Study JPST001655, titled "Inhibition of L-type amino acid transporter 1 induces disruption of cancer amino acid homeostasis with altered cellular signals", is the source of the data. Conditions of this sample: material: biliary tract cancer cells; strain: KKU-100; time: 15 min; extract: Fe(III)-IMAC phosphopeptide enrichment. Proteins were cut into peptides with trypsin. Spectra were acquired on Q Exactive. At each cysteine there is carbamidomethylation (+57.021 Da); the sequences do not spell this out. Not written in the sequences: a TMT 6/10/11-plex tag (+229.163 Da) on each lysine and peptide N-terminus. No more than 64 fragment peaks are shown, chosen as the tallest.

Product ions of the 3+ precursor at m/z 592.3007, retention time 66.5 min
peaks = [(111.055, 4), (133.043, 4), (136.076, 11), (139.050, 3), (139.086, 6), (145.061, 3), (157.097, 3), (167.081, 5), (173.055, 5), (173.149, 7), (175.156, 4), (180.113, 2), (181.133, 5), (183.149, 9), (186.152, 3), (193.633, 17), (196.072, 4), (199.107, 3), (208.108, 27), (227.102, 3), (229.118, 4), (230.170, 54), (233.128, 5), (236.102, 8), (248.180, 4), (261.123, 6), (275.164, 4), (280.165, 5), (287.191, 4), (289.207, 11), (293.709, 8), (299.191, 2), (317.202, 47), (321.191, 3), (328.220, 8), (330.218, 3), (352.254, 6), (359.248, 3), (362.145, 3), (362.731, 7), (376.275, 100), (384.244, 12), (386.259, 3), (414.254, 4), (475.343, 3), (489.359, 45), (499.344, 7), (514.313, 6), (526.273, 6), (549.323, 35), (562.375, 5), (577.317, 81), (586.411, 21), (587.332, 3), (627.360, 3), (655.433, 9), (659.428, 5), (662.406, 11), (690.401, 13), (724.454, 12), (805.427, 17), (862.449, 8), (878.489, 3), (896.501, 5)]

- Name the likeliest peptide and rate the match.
  SPYIDGCS[Phospho]PIK
Estimated probability: 0.99

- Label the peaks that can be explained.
  376.275 = y1+; 489.359 = y2+; 586.411 = y3+; 293.709 = y3++; 317.202 = b1+; 414.254 = b2+; 577.317 = b3+; 690.401 = b4+; 805.427 = b5+; 862.449 = b6+; 359.248 = y1-NH3+; 655.433 = y4-H3PO4+; 328.220 = y4-H3PO4++; 289.207 = a1+; 386.259 = a2+; 549.323 = a3+; 662.406 = a4+; 145.061 = internal DG-CO; 173.055 = internal DG; 229.118 = internal ID; 233.128 = internal PY-CO; 261.123 = internal PY; 133.043 = imm C(cam); 136.076 = imm Y; 230.170 = cleaved tag

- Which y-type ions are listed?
  y1, y2 and y3.

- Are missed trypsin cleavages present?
  The peptide contains none.